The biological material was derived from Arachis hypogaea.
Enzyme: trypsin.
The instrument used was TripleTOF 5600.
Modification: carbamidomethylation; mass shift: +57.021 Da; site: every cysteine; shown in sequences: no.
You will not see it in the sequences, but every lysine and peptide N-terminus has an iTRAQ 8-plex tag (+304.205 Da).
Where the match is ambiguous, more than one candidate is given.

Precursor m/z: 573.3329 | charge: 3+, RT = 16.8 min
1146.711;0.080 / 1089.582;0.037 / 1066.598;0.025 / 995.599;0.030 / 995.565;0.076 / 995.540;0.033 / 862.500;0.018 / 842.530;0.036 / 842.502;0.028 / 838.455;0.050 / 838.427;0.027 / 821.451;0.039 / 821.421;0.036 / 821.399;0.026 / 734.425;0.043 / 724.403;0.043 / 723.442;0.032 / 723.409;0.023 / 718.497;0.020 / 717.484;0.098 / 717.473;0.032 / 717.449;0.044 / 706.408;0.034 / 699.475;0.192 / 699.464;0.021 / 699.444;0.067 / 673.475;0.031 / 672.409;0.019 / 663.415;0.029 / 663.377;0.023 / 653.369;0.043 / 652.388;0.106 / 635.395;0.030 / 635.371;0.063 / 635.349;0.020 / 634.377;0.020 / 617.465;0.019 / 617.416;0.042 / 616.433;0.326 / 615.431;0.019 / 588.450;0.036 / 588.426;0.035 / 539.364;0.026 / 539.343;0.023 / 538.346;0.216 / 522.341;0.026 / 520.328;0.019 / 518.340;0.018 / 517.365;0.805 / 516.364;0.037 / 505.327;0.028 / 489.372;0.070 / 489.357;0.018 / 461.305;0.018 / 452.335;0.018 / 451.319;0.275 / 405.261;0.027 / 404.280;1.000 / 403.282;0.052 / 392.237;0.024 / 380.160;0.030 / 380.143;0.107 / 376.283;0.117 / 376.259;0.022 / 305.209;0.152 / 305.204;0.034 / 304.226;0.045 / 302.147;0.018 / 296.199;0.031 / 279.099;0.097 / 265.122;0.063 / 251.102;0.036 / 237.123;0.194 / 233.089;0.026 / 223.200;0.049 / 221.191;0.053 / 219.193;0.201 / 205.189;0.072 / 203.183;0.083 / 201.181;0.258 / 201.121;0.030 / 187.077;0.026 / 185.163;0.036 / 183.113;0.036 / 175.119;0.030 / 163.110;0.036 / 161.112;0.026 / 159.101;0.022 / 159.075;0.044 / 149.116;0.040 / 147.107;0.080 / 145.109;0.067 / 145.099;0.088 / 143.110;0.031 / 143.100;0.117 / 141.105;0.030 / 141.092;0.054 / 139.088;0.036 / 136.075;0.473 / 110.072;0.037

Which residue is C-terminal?
K = lysine.

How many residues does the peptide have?
Length: 10 residues.

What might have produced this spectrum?
VLVTYDANSK (confidence 0.99)

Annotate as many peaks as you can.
[(136.075, "immonium Y"), (183.113, "internal-VT-H2O"), (201.121, "internal-VT"), (251.102, "internal-YD-CO"), (279.099, "internal-YD"), (305.209, "intact tag"), (376.283, "a1"), (380.143, "internal-TYD"), (404.280, "b1"), (451.319, "y1"), (489.372, "a2"), (517.365, "b2"), (538.346, "y2"), (588.450, "a3"), (616.433, "b3"), (634.377, "y3-H2O"), (635.371, "y3-NH3"), (652.388, "y3"), (699.475, "b4-H2O"), (706.408, "y4-NH3"), (717.484, "b4"), (723.442, "y4"), (821.421, "y5-NH3"), (838.455, "y5"), (995.565, "b6"), (1066.598, "b7")]

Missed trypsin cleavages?
No missed sites.